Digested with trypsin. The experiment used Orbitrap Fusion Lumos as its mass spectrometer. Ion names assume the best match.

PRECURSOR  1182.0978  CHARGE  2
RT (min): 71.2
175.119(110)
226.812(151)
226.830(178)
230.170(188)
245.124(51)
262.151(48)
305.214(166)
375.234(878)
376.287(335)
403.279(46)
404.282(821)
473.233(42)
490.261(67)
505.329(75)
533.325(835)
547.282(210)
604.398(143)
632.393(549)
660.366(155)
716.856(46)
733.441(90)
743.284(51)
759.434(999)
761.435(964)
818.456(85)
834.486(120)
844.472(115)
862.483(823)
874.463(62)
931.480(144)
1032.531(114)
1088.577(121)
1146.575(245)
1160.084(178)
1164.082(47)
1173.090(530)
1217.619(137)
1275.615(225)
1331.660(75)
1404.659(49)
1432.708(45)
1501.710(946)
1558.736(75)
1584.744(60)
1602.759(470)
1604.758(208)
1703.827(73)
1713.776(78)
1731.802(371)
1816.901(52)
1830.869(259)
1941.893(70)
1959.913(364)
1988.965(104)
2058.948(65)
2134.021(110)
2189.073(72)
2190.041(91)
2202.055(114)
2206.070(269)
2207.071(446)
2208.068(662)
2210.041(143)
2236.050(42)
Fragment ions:
175.119 y_1 +R
262.151 y_2 +S
375.234 y_3 +L
490.261 y_4 +D
547.282 y_5 +G
660.366 y_6 +I
759.434 y_7 +V
874.463 y_8 +D
931.480 y_9 +G
1032.531 y_10 +T
1146.575 y_11 +N
1275.615 y_12 +E
1404.659 y_13 +E
1501.710 y_14 +P
1602.759 y_15 +T
1731.802 y_16 +E
1830.869 y_17 +V
1959.913 y_18 +E
404.282 b_1 +[TMTpro]-V
533.325 b_2 +E
632.393 b_3 +V
761.435 b_4 +E
862.483 b_5 +T
1088.577 b_7 +PE
1217.619 b_8 +E
1331.660 b_9 +N
1432.708 b_10 +T
1604.758 b_12 +GD
1703.827 b_13 +V
1816.901 b_14 +I
1988.965 b_16 +GD
2189.073 b_18 +LS
245.124 y_2-NH3
473.233 y_4-NH3
1584.744 y_15-H2O
1713.776 y_16-H2O
1941.893 y_18-H2O
844.472 b_5-H2O
376.287 a_1
505.329 a_2
604.398 a_3
733.441 a_4
834.486 a_5
1173.090 p-H2O^2
305.214 tag ion
Leading candidate: [TMTpro]-VEVETPEENTGDVIGDLSR
Posterior probability: 99%
Mods: a TMTpro tag on the N-terminus | Elemental formula: C93[13C]7H164N24[15N]2O39 | Precursor error: -0.6 ppm | Bond coverage: 18 of 18 | Observed mass: 2362.181 Da | Order taken from the database: none